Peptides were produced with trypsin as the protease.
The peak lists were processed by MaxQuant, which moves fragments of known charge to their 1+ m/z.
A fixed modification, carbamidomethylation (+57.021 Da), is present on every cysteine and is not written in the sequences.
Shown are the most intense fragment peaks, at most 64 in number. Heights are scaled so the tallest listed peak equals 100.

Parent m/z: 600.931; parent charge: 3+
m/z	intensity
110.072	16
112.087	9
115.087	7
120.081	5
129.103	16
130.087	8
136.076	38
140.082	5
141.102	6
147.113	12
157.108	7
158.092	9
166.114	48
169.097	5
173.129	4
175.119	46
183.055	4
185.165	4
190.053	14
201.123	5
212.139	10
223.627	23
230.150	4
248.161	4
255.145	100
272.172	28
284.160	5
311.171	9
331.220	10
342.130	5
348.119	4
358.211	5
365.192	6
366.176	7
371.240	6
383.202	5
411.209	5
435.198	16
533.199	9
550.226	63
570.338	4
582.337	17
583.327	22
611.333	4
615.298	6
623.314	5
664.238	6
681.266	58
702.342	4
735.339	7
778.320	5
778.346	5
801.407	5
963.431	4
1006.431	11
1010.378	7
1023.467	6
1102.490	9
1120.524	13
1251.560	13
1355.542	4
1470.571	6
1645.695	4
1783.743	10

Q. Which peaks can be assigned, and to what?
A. {"y1": 175.119, "y2": 331.220, "y2++": 166.114, "y3++": 223.627, "y8": 1023.467, "y9": 1120.524, "y10": 1251.560, "b3": 435.198, "b4": 550.226, "b5": 681.266, "b6": 778.320, "b11": 1355.542, "b12": 1470.571, "y1-H2O": 157.108, "y1-NH3": 158.092, "y6-NH3": 778.346, "b4-NH3": 533.199, "b5-NH3": 664.238, "R-NH3 immonium": 112.087, "Y immonium": 136.076}

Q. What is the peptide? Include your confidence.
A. RYDDMPPMYADDRR (99%)

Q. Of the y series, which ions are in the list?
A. y1, y2, y3, y8, y9 and y10.

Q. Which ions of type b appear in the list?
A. b3, b4, b5, b6, b11 and b12.

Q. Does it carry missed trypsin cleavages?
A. 2; cleavage was missed after R1 and R13.

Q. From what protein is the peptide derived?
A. RNA-binding protein 4.1 isoform X1 (LOC118275408, A0A2H1V535, Spodoptera frugiperda), residues 194 to 207.